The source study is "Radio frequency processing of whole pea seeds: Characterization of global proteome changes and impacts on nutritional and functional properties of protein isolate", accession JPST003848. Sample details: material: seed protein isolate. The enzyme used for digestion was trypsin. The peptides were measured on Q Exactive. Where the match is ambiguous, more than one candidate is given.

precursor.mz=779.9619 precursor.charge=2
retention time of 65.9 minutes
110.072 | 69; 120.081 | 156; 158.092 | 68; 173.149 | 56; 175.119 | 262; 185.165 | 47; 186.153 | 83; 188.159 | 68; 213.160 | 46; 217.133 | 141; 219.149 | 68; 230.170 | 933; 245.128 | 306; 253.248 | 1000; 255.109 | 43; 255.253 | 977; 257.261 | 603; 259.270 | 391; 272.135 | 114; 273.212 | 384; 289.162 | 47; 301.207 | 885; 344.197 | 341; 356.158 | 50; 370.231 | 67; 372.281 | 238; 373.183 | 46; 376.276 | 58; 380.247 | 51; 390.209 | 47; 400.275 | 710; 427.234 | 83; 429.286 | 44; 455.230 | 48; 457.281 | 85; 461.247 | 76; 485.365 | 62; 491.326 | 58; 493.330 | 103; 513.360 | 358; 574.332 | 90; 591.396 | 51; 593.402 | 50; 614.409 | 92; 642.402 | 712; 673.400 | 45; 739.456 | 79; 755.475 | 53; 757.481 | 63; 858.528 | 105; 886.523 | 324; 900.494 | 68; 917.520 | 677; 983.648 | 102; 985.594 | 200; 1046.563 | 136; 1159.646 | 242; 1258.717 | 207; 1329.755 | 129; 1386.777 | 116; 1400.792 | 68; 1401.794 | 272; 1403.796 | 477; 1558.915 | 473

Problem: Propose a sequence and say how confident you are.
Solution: [+229.1629]-AVIEPFVIATNR, almost certain, 99%

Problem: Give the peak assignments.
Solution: immonium F (120.081), y1-NH3 (158.092), y1 (175.119), int VI-CO (185.165), int VI (213.160), int PF-CO (217.133), intact tag (230.170), int PF (245.128), y2-NH3 (272.135), a1 (273.212), y2 (289.162), b1 (301.207), int PFV (344.197), a2 (372.281), y3-NH3 (373.183), y3 (390.209), b2 (400.275), int PFVI (457.281), y4 (461.247), a3 (485.365), b3 (513.360), y5 (574.332), a4 (614.409), b4 (642.402), y6 (673.400), b5 (739.456), a6 (858.528), b6 (886.523), y8-NH3 (900.494), y8 (917.520), b7 (985.594), y9 (1046.563), y10 (1159.646), y11 (1258.717), precursor (1558.915)

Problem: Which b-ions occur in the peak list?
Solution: b1, b2, b3, b4, b5, b6 and b7.

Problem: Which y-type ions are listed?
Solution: y1, y2, y3, y4, y5, y6, y8, y9, y10 and y11.

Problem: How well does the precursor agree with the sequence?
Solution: Theoretical m/z 779.9614; mass error +0.7 ppm.